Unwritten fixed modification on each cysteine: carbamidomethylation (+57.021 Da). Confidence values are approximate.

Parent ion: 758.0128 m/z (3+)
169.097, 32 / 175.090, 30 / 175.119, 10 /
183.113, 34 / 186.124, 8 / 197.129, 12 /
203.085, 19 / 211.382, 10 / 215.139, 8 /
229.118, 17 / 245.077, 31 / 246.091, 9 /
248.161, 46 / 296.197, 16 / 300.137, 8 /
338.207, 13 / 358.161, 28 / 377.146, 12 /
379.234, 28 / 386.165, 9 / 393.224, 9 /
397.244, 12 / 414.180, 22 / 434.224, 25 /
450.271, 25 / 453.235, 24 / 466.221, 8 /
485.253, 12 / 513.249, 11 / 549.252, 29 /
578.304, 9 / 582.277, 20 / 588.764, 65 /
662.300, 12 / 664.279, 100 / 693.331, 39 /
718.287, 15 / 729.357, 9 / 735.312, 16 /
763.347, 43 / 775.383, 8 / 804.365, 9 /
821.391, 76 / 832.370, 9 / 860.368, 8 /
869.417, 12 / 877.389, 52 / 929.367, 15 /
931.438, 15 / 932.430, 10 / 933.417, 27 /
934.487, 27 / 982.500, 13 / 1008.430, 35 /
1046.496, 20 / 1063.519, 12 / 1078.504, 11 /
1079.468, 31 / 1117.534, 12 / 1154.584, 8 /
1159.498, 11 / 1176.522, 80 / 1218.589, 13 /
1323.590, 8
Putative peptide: AMFNDGVLTFPAMNVN(+0.98)DADTK
Match confidence: very high
Alternative assignments: none close
Modifications: deamidation on N16
Monoisotopic mass: 2271.0188 Da
Intensity explained: 55%
Bond coverage: 12 of 20
Protein match: Adenosylhomocysteinase (ahcY, P74008)
Position in protein: 167-187
Residues the ladder does not order: A1-M2, F3-V7, L8-T9, A18-D19, T20-K21
Interpreted peaks:
  664.279 y6
  1176.522 y11
  588.764 y11++
  877.389 y8
  248.161 y2
  763.347 y7
  1008.430 y9
  169.097 internal PA
  1079.468 y10
  175.090 a2
  549.252 y5
  434.224 y4
  414.180 internal PAMN
  203.085 b2
  735.312 b7
  718.287 b7-NH3
  931.438 b9-H2O
  662.300 y12++
  377.146 internal FND
  197.129 internal LT-H2O
  1159.498 y11-NH3
  513.249 internal PAMNV
  1078.504 b10-H2O
  246.091 internal MN
  386.165 internal NDGV
  860.368 y8-NH3
  300.137 internal PAM
  215.139 internal LT
  1323.590 y12

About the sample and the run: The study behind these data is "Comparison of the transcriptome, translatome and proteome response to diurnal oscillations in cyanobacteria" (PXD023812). The sample is from Synechocystis sp. PCC 6803 substr. GT-I. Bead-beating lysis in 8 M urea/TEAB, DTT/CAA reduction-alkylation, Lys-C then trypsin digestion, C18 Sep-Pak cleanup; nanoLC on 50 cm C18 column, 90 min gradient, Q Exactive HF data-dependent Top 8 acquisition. Sample details: strain: PCC 6803 substrain GT-I; material: cells; medium: BG-11; setting: turbidostat photobioreactor, artificial day-night light regime, 7% CO2. The enzyme used for digestion was trypsin. Instrument = Q Exactive HF; fragmentation = HCD.